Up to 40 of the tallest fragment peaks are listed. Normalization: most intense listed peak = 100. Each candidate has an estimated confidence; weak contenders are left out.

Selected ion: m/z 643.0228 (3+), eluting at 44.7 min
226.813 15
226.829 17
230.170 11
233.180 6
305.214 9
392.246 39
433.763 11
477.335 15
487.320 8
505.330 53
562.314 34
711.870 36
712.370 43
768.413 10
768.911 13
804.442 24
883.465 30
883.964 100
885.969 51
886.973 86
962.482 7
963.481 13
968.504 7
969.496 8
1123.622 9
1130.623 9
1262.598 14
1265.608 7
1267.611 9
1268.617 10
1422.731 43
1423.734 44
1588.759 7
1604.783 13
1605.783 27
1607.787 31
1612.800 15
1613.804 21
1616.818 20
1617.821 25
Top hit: [TMTpro]-SIPSDQEMQK[TMTpro]R
Probability correct: 90%
Not ruled out: none found
Modified residues: a TMTpro tag on the N-terminus and a TMTpro tag on K10
Bonds covered: 4 of 10
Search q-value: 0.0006
Measured neutral mass: 1926.047 Da
Fragment assignments: b(2) 505.330 | y(9) isotope 1423.734 | y(9) 1422.731 | y(9)^2 isotope 712.370 | b(1) 392.246 | y(9)^2 711.870 | y(6)^2 562.314 | b(5) 804.442 | a(2) 477.335 | y(10)^2 isotope 768.911 | y(4)^2 433.763 | y(10)^2 768.413 | y(6) 1123.622 | intact tag 305.214 | b(2)-H2O 487.320

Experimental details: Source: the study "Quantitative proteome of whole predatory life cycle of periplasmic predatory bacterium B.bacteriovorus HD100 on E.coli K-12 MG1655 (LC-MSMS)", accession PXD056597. This sample is of Bdellovibrio bacteriovorus HD100 origin. Sample conditions: strain: HD100 and K-12 MG1655; material: cell pellet; genotype: wild type; medium: Ca/HEPES buffer. Protein digestion was performed with trypsin. Data were collected on Orbitrap Fusion Lumos.